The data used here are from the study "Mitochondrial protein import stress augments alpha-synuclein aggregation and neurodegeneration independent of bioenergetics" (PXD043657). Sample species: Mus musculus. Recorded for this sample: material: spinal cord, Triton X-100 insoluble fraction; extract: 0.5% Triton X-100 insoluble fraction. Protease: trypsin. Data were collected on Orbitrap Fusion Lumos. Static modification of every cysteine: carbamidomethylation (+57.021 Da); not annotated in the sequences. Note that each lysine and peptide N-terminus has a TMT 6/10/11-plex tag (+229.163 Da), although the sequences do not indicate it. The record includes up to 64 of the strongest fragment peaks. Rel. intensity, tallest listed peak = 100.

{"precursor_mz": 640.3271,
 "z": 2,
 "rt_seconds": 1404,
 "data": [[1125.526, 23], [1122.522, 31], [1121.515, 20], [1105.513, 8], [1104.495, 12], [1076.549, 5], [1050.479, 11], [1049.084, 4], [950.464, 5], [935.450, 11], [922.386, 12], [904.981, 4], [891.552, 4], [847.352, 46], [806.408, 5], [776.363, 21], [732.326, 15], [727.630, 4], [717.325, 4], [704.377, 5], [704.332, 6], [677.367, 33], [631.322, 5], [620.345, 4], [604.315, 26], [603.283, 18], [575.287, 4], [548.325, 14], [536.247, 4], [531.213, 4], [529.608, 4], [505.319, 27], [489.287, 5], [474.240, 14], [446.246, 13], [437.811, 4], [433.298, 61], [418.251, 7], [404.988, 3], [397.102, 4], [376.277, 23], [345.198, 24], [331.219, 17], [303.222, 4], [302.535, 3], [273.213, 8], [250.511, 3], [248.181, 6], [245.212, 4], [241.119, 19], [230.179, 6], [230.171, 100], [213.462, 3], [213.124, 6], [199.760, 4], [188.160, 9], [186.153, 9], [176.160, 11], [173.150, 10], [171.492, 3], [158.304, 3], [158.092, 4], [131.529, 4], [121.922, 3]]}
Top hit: DEEEDGK, probability 99%
Chemical formula: C47[13C]8H88N10[15N]2O22 | Calculated monoisotopic mass: 1278.6345 Da | Mass error: +4.0 ppm | Intensity explained: 49% | Taxon: Mus musculus | Neutral mass: 1278.640 Da | Residues the ladder does not order: none
Marked peaks:
230.17	tag ion
345.20	b1
376.28	y1
433.30	y2
446.25	a2
474.24	b2
548.33	y3
575.29	a3
603.28	b3
631.32	prec-H2O 2+
677.37	y4
704.33	a4
732.33	b4
806.41	y5
847.35	b5
935.45	y6